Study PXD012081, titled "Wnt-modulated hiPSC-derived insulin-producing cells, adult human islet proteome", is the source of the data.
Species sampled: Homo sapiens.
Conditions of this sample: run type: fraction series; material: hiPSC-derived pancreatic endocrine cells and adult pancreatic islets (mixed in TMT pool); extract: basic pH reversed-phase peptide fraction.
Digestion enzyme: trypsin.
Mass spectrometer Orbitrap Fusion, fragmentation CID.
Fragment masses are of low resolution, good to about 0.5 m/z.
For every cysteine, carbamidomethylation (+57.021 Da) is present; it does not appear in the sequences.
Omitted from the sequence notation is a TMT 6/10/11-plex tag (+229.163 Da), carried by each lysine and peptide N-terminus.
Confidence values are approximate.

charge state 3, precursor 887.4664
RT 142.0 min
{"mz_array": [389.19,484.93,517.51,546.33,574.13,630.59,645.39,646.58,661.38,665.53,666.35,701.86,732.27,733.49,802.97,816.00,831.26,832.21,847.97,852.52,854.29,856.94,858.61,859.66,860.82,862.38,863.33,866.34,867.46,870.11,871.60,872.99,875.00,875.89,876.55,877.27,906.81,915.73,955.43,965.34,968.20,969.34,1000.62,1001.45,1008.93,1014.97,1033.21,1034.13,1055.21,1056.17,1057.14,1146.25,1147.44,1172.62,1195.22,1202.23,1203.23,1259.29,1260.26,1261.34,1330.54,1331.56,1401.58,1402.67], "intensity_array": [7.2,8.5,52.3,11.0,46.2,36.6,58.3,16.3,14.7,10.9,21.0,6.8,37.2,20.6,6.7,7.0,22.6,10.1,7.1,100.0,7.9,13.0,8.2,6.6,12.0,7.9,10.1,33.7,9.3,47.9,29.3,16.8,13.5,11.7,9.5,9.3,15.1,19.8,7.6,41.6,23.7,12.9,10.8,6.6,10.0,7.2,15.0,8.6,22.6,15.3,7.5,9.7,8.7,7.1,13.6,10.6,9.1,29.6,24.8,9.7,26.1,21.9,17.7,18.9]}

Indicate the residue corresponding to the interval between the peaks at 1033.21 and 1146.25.
A difference of 113.04 is observed; it matches leucine or isoleucine (L/I), residue mass 113.08.

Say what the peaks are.
y11++ 630.59, b4 645.39, b4 M+1 646.58, y12++ 665.53, y6 732.27, y7 831.26, y7 M+1 832.21, b6 870.11, b15++ 915.73, b16++ 965.34, y8 968.20, y8 M+1 969.34, b17++ 1000.62, y18++ 1008.93, b7 1033.21, b7 M+1 1034.13, y9 1055.21, y9 M+1 1056.17, b8 1146.25, b8 M+1 1147.44, y21++ 1172.62, b20++ 1195.22, y10 1202.23, y10 M+1 1203.23, y11 or b9 1259.29, b10 or y12 1330.54, b11 or y13 1401.58

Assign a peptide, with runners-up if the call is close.
* STQVPQYLLAAGFSHVACTQPR (confidence 99%)